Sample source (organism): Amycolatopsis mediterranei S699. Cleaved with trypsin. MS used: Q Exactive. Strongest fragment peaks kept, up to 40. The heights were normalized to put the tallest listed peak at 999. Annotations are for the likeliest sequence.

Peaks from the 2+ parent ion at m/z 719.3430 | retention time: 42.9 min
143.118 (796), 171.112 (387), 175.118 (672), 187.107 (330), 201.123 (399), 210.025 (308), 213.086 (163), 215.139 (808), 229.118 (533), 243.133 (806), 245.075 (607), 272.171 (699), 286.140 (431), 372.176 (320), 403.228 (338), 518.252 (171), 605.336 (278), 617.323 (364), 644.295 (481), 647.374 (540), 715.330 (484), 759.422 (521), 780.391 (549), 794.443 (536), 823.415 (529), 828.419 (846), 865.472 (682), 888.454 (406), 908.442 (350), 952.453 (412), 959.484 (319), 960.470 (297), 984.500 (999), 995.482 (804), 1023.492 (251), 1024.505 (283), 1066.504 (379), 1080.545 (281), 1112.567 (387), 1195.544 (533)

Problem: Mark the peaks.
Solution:
175.118 y1
403.228 y3
518.252 y4
617.323 y5
780.391 y6
908.442 y7
995.482 y8
1066.504 y9
1195.544 y10
243.133 b2
372.176 b3
215.139 a2

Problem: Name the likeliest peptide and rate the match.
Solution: IEEASQYVDIDR
Assignment confidence: 90%

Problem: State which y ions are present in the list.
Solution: y1, y3, y4, y5, y6, y7, y8, y9 and y10.